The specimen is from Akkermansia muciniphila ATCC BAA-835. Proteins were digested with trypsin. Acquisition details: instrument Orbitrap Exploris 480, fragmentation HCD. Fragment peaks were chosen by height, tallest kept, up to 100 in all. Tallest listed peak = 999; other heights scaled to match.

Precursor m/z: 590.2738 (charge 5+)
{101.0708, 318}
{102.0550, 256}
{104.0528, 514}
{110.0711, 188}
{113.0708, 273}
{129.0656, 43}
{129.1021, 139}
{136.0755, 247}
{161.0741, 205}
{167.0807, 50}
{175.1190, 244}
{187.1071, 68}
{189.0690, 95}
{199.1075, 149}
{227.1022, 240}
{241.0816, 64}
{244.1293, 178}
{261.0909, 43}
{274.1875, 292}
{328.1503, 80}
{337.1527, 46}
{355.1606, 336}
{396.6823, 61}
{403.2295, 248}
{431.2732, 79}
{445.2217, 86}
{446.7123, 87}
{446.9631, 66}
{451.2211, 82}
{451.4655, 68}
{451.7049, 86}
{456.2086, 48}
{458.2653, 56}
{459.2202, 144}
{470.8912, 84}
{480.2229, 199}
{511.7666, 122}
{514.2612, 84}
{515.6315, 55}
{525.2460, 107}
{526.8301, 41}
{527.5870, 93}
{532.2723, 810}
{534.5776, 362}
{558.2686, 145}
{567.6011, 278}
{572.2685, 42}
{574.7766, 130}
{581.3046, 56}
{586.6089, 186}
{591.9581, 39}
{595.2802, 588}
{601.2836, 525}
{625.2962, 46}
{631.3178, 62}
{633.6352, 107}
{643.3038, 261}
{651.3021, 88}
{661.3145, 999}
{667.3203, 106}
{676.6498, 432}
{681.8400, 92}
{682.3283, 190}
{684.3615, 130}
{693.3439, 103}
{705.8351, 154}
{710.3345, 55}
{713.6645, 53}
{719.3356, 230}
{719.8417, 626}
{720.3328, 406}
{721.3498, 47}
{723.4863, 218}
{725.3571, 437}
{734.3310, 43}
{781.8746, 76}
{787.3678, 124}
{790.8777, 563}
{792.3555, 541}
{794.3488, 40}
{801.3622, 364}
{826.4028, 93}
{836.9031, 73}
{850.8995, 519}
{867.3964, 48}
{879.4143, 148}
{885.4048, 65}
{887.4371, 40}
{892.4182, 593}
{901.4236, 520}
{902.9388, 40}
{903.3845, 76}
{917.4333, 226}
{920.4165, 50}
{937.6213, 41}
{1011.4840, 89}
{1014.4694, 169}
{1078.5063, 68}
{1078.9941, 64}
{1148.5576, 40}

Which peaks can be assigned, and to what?
y1 (175.1190), y2 (274.1875), y3 (403.2295), y4 (532.2723), y5 (661.3145), y6 (792.3555), y6(2+) (396.6823), y7 (920.4165), b6 (693.3439), b8 (917.4333), b8(2+) (459.2202), b10(2+) (572.2685), b12(2+) (651.3021), b13(3+) (480.2229), b14(2+) (801.3622), b14(3+) (534.5776), b15(2+) (850.8995), b15(3+) (567.6011), b16(2+) (901.4236), b16(3+) (601.2836), b17(3+) (633.6352), b18(3+) (676.6498), b19(2+) (1078.5063), b19(3+) (719.3356), y4-18 (514.2612), y5-18 (643.3038), y7-17 (903.3845), y7-18(2+) (451.7049), b16-18(2+) (892.4182), a2 (129.1021), TP internal (199.1075), PE internal (227.1022), ME internal (261.0909), PET internal (328.1503), PEQ-18 internal (337.1527), PEQ internal (355.1606), TPEQ internal (456.2086), Imm-Q (101.0708), Imm-E (102.0550), Imm-M (104.0528), Imm-H (110.0711), Imm-Y (136.0755)

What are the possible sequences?
#1 GVNRHESHPETGHYVTPEQMEEEVR: 0.99

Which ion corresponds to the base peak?
The ion at m/z 661.3145 is y5, corresponding to the last 5 residues (EEEVR), charge 1+.

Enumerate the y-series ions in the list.
y1, y2, y3, y4, y5, y6 and y7.

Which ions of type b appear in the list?
b6, b8, b10, b12, b13, b14, b15, b16, b17, b18 and b19.

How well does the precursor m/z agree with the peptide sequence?
Calculated m/z 590.2736 implies an error of +0.4 ppm.